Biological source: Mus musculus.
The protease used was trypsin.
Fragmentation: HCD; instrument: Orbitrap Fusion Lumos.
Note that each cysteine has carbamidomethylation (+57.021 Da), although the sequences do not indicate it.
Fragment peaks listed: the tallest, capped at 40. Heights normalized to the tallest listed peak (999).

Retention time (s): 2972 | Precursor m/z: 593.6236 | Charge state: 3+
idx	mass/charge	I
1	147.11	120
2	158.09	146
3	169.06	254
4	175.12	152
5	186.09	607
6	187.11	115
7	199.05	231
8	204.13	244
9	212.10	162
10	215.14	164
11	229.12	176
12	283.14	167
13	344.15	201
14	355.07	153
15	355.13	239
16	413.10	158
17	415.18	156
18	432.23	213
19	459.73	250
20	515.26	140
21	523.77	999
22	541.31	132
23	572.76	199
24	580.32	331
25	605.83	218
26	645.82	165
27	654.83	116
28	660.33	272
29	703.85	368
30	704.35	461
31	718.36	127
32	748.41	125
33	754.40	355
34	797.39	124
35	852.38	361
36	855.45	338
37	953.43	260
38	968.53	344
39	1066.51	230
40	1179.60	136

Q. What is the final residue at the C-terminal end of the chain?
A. Residue: lysine (K).

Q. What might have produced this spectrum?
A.
1. ANADVEIITPRS[Phospho]PMGK | high, 99%

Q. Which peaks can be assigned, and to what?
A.
147.11 y(1)
158.09 a(2)
169.06 b(2)-NH3
186.09 b(2)
187.11 y(2)-NH3
204.13 y(2)
215.14 internal IT
229.12 internal VE
344.15 internal DVE
355.13 b(4)-NH3
415.18 internal ADVE
432.23 y(4)
541.31 y(10)-H3PO4(2+)
605.83 y(11)-H3PO4(2+)
645.82 y(11)-H2O(2+)
654.83 y(11)(2+)
704.35 y(12)(2+)
748.41 y(14)-H3PO4(2+)
754.40 y(7)-H3PO4
797.39 y(14)(2+)
852.38 y(7)
855.45 y(8)-H3PO4
953.43 y(8)
968.53 y(9)-H3PO4
1066.51 y(9)
1179.60 y(10)

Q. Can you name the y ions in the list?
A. y1, y2, y4, y7, y8, y9, y10, y11, y12 and y14.

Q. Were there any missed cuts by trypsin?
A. After R11; 1 in total.

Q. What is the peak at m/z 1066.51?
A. At m/z 1066.51: y(9), corresponding to the last 9 residues (ITPRSPMGK), charge 1+.